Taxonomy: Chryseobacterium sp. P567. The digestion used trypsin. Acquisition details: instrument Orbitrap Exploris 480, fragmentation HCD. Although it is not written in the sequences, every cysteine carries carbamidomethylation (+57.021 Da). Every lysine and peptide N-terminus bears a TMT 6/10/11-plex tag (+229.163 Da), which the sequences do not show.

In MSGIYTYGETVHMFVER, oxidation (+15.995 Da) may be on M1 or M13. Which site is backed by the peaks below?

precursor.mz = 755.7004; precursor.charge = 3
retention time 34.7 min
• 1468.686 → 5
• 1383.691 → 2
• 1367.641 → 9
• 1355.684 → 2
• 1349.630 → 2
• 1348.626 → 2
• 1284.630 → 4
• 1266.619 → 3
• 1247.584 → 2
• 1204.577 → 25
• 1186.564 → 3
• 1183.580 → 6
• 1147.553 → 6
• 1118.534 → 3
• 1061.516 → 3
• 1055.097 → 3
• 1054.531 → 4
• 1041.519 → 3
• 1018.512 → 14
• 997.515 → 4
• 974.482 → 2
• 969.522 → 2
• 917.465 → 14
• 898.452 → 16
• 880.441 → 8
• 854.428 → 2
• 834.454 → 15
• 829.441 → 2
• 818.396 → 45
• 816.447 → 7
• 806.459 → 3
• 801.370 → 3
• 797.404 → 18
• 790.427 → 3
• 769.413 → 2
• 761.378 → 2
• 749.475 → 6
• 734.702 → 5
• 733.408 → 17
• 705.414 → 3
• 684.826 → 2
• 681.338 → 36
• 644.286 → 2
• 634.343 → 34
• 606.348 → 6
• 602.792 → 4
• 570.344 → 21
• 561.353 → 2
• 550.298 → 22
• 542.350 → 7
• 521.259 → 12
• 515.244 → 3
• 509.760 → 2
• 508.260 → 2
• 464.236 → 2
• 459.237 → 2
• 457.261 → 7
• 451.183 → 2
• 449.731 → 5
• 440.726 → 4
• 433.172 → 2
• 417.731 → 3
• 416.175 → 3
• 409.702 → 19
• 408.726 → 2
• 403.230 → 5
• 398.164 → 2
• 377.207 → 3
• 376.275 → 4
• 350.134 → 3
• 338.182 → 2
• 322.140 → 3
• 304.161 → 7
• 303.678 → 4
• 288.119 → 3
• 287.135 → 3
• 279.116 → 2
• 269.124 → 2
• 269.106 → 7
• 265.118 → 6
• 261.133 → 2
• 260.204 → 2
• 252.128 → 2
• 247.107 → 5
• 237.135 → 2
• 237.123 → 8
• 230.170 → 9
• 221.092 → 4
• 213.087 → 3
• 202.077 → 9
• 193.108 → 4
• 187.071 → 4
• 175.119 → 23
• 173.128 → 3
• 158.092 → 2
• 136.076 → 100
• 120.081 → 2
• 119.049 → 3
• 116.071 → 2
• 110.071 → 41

Placement on M1 fits b4 at 634.343, y5 at 681.338 and y6 at 818.396; placement on M13 does not. M[Oxidation]SGIYTYGETVHMFVER, modified at M1.

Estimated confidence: 0.99
Assignments:
y1	175.12
y2	304.16
y3	403.23
y4	550.30
y5	681.34
y6	818.40
y6^2	409.70
y7	917.47
y7^2	459.24
y8	1018.51
y8^2	509.76
y9	1147.55
y10	1204.58
y10^2	602.79
y11	1367.64
y12	1468.69
b1	377.21
b2	464.24
b3	521.26
b4	634.34
b5	797.40
b6	898.45
b7	1061.52
b8	1118.53
b9	1247.58
b10	1348.63
y1-17	158.09
y2-17	287.14
y6-17	801.37
y10-18	1186.56
y11-18	1349.63
b3-64	457.26
b4-64	570.34
b5-64	733.41
b6-64	834.45
b6-18	880.44
b7-64	997.52
b9-64	1183.58
b10-64	1284.63
b11-64	1383.69
a4	606.35
a5	769.41
internal-GE	187.07
internal-YG	221.09
internal-YT-28	237.12
internal-VH	237.14
internal-YT-18	247.11
internal-YT	265.12
internal-HM	269.11
internal-MF	279.12
internal-GET	288.12
internal-TYG	322.14
internal-TVH	338.18
internal-YGE	350.13
internal-HMF	416.18
internal-TYGE	451.18
internal-VHMF	515.24
immonium H	110.07
immonium F	120.08
immonium Y	136.08
cleaved tag	230.17